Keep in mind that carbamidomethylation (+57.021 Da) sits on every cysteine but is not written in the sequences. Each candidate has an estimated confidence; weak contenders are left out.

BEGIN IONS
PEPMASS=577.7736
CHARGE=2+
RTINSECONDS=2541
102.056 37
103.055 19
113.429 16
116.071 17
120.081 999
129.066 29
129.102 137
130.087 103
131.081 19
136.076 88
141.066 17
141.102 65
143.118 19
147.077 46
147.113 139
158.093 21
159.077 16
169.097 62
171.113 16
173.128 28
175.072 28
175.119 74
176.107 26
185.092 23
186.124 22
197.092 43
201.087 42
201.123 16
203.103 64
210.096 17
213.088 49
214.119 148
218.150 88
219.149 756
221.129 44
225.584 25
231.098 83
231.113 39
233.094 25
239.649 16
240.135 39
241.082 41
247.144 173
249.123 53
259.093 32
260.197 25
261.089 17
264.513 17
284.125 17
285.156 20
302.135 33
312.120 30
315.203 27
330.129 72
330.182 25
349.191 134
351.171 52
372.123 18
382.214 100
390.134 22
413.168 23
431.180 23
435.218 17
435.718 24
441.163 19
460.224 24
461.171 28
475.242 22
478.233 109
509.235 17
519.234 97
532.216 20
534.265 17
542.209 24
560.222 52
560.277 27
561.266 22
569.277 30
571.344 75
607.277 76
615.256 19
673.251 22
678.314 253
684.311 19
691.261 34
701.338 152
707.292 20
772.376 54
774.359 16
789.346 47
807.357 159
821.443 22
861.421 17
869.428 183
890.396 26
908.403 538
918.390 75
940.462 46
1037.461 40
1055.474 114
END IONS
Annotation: 147.113 y(1), 218.150 y(2), 349.191 y(3), 478.233 y(4), 607.277 y(5), 678.314 y(6), 807.357 y(7), 908.403 y(8), 1055.474 y(9), 247.144 b(2), 129.102 y(1)-H2O, 130.087 y(1)-NH3, 201.123 y(2)-NH3, 460.224 y(4)-H2O, 789.346 y(7)-H2O, 890.396 y(8)-H2O, 1037.461 y(9)-H2O, 519.234 y(9)-H2O^2, 330.182 b(3)-H2O, 219.149 a(2), 201.087 int. EA, 203.103 int. TE-CO, 213.088 int. TE-H2O, 221.129 int. FT-CO, 231.098 int. TE, 231.113 int. FT-H2O, 233.094 int. EM-CO, 241.082 int. EE-H2O, 249.123 int. FT, 259.093 int. EE, 261.089 int. EM, 284.125 int. TEA-H2O, 302.135 int. TEA, 312.120 int. EAE-H2O, 330.129 int. EAE, 372.123 int. EEM-H2O, 390.134 int. EEM, 431.180 int. TEAE, 461.171 int. AEEM, 102.056 E immonium, 120.081 F immonium
Call: VFTEAEEMAK - 0.99
Chemical formula: C50H79N11O18S | Calculated mass: 1153.5325 Da | Mass error: +0.1 ppm | Intensity explained: 68% | Backbone bonds with an ion: 9 of 9 | Measured neutral mass: 1153.533 Da | Order not fixed by the main ion series: none

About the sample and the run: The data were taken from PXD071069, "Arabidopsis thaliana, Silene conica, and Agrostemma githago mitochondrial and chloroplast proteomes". Recorded for this sample: organism: Arabidopsis thaliana; strain: Col-0; material: purified chloroplasts from rosette leaves; time: about 9 weeks after sowing; medium: potting mix, short day (10 h light); extract: PreOmics iST lysis, S-trap tryptic digest. Protein digestion was performed with trypsin. Which instrument and fragmentation? Q Exactive HF and HCD.